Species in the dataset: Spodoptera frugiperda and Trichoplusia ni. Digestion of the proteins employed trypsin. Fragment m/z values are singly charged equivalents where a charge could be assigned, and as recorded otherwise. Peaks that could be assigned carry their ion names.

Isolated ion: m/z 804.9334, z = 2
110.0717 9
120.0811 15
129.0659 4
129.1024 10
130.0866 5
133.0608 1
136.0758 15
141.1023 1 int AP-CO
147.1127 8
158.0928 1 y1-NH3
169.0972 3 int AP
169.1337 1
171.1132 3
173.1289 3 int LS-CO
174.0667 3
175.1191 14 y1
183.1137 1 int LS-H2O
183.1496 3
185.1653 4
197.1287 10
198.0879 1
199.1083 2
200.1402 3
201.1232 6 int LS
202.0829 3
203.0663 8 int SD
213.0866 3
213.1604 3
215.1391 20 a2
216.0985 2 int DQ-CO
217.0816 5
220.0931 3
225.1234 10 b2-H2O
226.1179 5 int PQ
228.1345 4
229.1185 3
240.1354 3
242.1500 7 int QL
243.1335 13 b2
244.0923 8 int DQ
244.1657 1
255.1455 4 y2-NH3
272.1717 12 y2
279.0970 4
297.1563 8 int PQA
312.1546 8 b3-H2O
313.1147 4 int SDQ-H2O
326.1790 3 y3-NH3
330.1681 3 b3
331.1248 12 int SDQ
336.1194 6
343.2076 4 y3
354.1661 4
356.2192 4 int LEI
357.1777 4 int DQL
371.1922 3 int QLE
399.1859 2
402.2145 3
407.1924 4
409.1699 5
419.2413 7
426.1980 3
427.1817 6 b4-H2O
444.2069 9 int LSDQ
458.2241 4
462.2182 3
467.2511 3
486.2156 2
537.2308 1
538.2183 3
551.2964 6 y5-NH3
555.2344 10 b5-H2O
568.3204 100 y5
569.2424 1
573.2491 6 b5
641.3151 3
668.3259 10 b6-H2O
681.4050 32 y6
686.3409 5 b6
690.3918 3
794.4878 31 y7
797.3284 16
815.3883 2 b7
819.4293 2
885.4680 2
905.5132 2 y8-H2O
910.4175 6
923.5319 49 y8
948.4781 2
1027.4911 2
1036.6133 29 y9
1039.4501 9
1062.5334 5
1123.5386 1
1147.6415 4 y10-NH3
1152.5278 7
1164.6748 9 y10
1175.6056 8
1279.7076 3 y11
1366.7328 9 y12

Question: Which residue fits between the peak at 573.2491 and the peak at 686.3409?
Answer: Gap of 113.0918 observed, consistent with residue mass 113.0841 for leucine or isoleucine (L/I).

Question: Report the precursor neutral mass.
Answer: The neutral mass is 1607.852 Da, from (m/z − 1.00728) × 2.

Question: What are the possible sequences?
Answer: ELSDQLEIIPQAPR
Posterior probability: 99%
Runners-up: none